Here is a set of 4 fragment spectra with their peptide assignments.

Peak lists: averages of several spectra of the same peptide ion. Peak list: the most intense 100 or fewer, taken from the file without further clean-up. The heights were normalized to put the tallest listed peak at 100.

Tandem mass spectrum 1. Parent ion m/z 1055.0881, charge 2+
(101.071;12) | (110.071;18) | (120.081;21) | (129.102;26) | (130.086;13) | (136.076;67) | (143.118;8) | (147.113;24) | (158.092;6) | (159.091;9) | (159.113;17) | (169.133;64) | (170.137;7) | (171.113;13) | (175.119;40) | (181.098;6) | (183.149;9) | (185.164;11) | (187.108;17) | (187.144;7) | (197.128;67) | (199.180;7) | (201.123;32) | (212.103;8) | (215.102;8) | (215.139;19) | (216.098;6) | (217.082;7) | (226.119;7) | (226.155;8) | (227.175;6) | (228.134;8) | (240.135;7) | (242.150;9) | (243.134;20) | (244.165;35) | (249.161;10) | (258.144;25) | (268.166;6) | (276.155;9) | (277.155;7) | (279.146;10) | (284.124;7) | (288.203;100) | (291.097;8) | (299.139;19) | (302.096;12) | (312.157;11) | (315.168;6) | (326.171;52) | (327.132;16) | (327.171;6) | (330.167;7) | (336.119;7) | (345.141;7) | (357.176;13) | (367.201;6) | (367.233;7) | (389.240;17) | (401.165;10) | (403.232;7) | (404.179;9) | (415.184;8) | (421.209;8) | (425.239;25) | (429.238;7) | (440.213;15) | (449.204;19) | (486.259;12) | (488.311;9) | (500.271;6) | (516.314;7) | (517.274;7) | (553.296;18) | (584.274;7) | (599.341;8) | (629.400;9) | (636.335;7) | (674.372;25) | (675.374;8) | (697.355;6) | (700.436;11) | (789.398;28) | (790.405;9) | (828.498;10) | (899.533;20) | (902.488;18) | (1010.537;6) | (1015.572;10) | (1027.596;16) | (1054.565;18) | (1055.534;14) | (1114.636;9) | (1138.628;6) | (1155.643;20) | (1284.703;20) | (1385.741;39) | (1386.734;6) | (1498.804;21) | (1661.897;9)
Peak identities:
* 147.113 = y1
* 276.155 = y2
* 389.240 = y3
* 488.311 = y4
* 674.372 = y6
* 789.398 = y7
* 902.488 = y8
* 1015.572 = y9
* 1114.636 = y10
* 326.171 = b3
* 425.239 = b4
* 129.102 = y1-H2O
* 130.086 = y1-NH3
* 258.144 = y2-H2O
* 599.341 = y5-H2O
* 201.123 = a2
* 242.150 = int. LGA
* 302.096 = int. N(+0.98)GE
* 312.157 = int. DTI-H2O
* 330.167 = int. DTI
* 345.141 = int. GADT
* 357.176 = int. LGAD
* 367.233 = int. PVLG
* 401.165 = int. N(+0.98)GEV
* 415.184 = int. LN(+0.98)GE
* 429.238 = int. DTIV
* 553.296 = int. PVLGAD
* 327.171 = b3+i
* 675.374 = y6+i
* 790.405 = y7+i
Plausible peptides: {"DLPVLGADTIVILN(+0.98)GEVLEK": "near certain"}
Calculated monoisotopic mass: 2108.1617 Da

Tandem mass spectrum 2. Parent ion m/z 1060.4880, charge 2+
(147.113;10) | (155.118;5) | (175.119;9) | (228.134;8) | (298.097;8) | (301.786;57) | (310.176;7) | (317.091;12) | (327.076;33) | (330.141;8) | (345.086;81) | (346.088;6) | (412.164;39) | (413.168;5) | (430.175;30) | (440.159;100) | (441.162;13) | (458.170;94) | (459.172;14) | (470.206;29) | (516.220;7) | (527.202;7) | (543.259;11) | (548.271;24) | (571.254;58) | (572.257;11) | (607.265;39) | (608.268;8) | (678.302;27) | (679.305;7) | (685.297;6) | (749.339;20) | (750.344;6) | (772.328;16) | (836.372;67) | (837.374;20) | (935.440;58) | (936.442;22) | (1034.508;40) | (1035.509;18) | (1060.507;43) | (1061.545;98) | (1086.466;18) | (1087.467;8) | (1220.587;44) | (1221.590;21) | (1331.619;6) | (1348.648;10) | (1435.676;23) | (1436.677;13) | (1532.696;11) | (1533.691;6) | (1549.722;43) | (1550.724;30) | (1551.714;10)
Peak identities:
* 147.113 = y1
* 310.176 = y2
* 470.206 = y3
* 607.265 = y4
* 678.302 = y5
* 749.339 = y6
* 836.372 = y7
* 935.440 = y8
* 1034.508 = y9
* 1220.587 = y10
* 1348.648 = y11
* 1435.676 = y12
* 1549.722 = y13
* 345.086 = b4
* 458.170 = b5
* 571.254 = b6
* 685.297 = b7
* 772.328 = b8
* 1086.466 = b10
* 1331.619 = y11-NH3
* 1532.696 = y13-NH3
* 327.076 = b4-H2O
* 440.159 = b5-H2O
* 317.091 = a4
* 430.175 = a5
* 543.259 = a6
* 228.134 = int. IN
* 298.097 = int. HC(+57.02)
* 330.141 = int. NSQ
* 516.220 = int. NSQW
* 346.088 = b4+i
* 441.162 = b5-H2O+i
* 459.172 = b5+i
* 572.257 = b6+i
* 608.268 = y4+i
* 679.305 = y5+i
* 750.344 = y6+i
* 837.374 = y7+i
* 936.442 = y8+i
* 1035.509 = y9+i
* 1087.467 = b10+i
* 1221.590 = y10+i
* 1436.677 = y12+i
* 1533.691 = y13-NH3+i
* 1550.724 = y13+i
* 1551.714 = y13+2i
Plausible peptides: {"C(+39.99)GGSLINSQWVVSAAHC(+57.02)YK": "near certain"}
Calculated monoisotopic mass: 2118.9615 Da

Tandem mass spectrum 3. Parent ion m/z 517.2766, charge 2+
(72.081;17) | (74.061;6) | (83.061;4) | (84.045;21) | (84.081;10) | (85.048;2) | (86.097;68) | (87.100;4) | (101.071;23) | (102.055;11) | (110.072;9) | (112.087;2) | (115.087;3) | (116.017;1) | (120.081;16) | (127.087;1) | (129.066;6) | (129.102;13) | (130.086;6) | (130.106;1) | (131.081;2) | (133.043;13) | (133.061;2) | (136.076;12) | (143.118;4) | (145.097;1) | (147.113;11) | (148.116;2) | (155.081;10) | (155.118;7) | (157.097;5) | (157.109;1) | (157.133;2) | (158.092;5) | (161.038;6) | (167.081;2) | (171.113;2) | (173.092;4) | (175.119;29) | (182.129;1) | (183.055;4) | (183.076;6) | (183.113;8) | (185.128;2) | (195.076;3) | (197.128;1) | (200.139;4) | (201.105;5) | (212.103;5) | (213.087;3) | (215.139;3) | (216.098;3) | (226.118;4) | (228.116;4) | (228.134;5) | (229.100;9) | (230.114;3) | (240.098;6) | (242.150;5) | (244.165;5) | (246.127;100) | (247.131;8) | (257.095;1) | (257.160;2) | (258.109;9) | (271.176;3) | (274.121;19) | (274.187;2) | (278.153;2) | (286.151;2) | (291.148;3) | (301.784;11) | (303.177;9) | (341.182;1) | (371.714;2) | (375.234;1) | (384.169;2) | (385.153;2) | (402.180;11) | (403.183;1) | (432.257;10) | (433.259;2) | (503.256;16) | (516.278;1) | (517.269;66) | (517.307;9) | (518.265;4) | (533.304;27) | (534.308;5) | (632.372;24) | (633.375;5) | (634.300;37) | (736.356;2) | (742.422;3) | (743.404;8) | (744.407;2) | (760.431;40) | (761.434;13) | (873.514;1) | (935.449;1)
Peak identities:
* 175.119 = y1
* 274.187 = y2
* 375.234 = y3
* 432.257 = y4
* 533.304 = y5
* 632.372 = y6
* 760.431 = y7
* 873.514 = y8
* 274.121 = b2
* 402.180 = b3
* 157.109 = y1-H2O
* 158.092 = y1-NH3
* 257.160 = y2-NH3
* 742.422 = y7-H2O
* 743.404 = y7-NH3
* 371.714 = y7-H2O^2
* 384.169 = b3-H2O
* 385.153 = b3-NH3
* 133.043 = a1
* 246.127 = a2
* 517.269 = parent^2
* 200.139 = int. QV-CO
* 228.134 = int. QV
* 242.150 = int. IQ
* 72.081 = V immonium
* 74.061 = T immonium
* 84.045 = Q-NH3 immonium
* 86.097 = L/I immonium
* 101.071 = Q immonium
* 112.087 = R-NH3 immonium
* 85.048 = Q-NH3 immonium+i
* 87.100 = L/I immonium+i
* 247.131 = a2+i
* 403.183 = b3+i
* 433.259 = y4+i
* 534.308 = y5+i
* 633.375 = y6+i
* 744.407 = y7-NH3+i
* 761.434 = y7+i
Plausible peptides: {"C(+57.02)IQVTGTVR": "near certain"}
Calculated monoisotopic mass: 1032.5386 Da

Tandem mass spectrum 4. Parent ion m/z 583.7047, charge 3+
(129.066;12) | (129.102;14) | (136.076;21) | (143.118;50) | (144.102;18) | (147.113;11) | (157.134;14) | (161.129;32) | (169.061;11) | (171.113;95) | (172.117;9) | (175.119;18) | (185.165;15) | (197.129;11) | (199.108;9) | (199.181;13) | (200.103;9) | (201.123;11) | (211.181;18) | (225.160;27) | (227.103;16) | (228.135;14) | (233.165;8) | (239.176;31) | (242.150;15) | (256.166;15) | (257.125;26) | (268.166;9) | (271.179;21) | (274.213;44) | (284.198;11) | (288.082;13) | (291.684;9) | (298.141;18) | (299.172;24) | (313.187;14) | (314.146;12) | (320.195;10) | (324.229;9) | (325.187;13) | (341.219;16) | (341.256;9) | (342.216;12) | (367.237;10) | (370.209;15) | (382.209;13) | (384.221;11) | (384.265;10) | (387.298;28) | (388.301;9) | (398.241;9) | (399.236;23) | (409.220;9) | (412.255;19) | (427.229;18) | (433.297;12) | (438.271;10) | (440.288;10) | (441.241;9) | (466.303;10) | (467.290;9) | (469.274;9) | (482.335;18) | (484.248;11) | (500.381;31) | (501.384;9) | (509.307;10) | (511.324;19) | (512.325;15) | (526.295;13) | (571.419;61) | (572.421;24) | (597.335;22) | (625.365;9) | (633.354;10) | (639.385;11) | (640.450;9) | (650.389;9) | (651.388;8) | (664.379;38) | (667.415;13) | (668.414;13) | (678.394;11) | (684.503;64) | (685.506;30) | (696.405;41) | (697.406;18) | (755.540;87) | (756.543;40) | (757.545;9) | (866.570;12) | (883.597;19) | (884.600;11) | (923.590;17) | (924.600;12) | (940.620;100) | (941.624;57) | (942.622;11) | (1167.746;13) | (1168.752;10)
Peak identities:
* 175.119 = y1
* 940.620 = y8
* 171.113 = b2
* 341.219 = b4
* 440.288 = b5
* 511.324 = b6
* 625.365 = b7
* 696.405 = b8
* 271.179 = y2-NH3
* 384.265 = y3-NH3
* 512.325 = y4-H2O
* 923.590 = y8-NH3
* 678.394 = b8-H2O
* 143.118 = a2
* 668.414 = a8
* 242.150 = int. AVA
* 257.125 = int. ANA
* 299.172 = int. NAL
* 370.209 = int. ANAL
* 412.255 = int. NALI
* 172.117 = b2+i
* 697.406 = b8+i
* 924.600 = y8-NH3+i
* 941.624 = y8+i
* 942.622 = y8+2i
Plausible peptides: {"AVVAVANALIAILELIR": "near certain"}
Calculated monoisotopic mass: 1748.0924 Da

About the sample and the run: Derived from Escherichia coli. Fragmented by HCD.